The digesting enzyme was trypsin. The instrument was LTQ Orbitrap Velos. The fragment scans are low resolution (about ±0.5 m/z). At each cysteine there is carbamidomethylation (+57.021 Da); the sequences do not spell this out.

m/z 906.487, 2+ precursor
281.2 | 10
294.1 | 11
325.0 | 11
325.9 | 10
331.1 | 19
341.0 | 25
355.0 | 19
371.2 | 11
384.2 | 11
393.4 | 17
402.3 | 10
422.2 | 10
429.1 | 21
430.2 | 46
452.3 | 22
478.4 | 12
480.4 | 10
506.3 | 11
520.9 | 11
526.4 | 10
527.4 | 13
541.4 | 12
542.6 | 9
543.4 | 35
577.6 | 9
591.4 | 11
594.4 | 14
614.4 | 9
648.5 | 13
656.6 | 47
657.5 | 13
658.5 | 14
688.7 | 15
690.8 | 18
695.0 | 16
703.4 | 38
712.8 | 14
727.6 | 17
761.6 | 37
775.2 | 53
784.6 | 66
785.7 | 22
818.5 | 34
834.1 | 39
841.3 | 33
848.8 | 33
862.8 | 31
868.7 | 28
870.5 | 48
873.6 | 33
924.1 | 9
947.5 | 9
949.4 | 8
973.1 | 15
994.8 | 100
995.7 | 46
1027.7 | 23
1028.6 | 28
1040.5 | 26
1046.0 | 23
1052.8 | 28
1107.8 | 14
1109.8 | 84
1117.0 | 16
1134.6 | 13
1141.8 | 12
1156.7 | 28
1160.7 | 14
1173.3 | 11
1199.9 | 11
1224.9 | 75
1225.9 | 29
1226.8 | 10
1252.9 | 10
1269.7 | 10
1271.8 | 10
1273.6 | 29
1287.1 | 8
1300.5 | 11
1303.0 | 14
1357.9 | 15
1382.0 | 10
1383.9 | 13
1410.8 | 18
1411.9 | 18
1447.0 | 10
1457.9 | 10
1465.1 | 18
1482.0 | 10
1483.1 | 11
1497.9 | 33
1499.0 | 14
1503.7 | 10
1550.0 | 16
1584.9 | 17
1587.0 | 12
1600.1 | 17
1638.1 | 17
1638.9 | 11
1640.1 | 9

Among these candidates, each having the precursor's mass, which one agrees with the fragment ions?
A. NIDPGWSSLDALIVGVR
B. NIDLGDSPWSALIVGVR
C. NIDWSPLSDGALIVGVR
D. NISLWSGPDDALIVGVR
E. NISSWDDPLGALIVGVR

E, which is NISSWDDPLGALIVGVR. Ion matches (b and y): 13 for A, 10 for B, 12 for C, 14 for D and 20 for E.

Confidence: almost certain, 99%
What each peak is:
b4	402.3
y4	430.2
y5-NH3	526.4
y5	543.4
y6	656.6
y6+i	657.5
b6	703.4
y7	727.6
y8	784.6
y8+i	785.7
b7	818.5
y10	994.8
y10+i	995.7
b9	1028.6
y11	1109.8
b11	1156.7
y12	1224.9
y12+i	1225.9
b12	1269.7
y13	1410.8
y13+i	1411.9
b14	1482.0
b14+i	1483.1
y14	1497.9
y14+i	1499.0
y15	1584.9
b16	1638.1
b16+i	1638.9